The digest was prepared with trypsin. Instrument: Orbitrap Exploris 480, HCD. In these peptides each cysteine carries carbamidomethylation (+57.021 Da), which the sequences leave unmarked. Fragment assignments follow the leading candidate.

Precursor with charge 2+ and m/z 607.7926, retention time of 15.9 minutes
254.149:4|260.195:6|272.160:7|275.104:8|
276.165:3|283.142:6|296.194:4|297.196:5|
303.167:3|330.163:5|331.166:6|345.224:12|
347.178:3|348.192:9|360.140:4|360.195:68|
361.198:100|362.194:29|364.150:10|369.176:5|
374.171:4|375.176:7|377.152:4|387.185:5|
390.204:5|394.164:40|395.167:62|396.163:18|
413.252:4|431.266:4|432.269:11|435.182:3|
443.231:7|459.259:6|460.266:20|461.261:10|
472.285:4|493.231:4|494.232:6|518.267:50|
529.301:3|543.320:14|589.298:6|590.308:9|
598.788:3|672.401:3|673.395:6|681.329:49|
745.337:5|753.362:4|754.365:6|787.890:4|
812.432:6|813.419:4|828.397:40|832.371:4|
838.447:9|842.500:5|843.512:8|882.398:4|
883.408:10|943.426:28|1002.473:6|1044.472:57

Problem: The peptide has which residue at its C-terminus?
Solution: R = arginine.

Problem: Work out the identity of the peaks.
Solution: 254.149 [b_3-H2O]; 272.160 [b_3]; 276.165 [y_2]; 364.150 [int. TDF]; 369.176 [b_4-H2O]; 387.185 [b_4]; 443.231 [y_4-H2O]; 518.267 [y_5]; 598.788 [precursor-H2O 2+]; 681.329 [y_6]; 828.397 [y_7]; 943.426 [y_8]; 1044.472 [y_9]

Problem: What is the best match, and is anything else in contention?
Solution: AVTDFYGANTR
ID confidence: 0.99

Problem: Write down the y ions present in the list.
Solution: y2, y5, y6, y7, y8 and y9.

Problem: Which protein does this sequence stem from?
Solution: Aldehyde dehydrogenase (HNV28_22320, A0A7Y4MTW7), residues 280 to 290.

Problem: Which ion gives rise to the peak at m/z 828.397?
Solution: The peak at m/z 828.397 is y_7: the last 7 residues (FYGANTR), charge 1+.